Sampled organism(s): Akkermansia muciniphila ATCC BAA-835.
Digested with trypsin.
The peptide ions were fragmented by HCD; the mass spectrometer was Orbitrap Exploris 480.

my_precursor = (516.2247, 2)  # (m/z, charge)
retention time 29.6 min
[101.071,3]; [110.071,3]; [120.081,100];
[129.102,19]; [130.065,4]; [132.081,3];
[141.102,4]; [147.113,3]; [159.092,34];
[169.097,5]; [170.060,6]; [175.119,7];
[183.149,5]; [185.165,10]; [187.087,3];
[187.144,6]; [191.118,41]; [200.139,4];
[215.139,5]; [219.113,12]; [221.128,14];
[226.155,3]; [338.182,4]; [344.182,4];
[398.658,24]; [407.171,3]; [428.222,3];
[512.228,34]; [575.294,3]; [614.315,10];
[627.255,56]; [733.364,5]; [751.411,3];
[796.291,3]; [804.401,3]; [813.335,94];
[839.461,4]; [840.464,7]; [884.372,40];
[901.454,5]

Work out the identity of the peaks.
imm F 120.081 | imm W 159.092 | y1 175.119 | a2 191.118 | b2 219.113 | y2 338.182 | y5-17(2+) 398.658 | y5(2+) 407.171 | y3 512.228 | y4 627.255 | y5 813.335 | y6 884.372

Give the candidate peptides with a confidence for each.
FAWDC(pam)YR
Confidence in the match: 90%

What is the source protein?
Pyruvate, phosphate dikinase (Amuc_1974, B2UNS1), residues 144 to 150.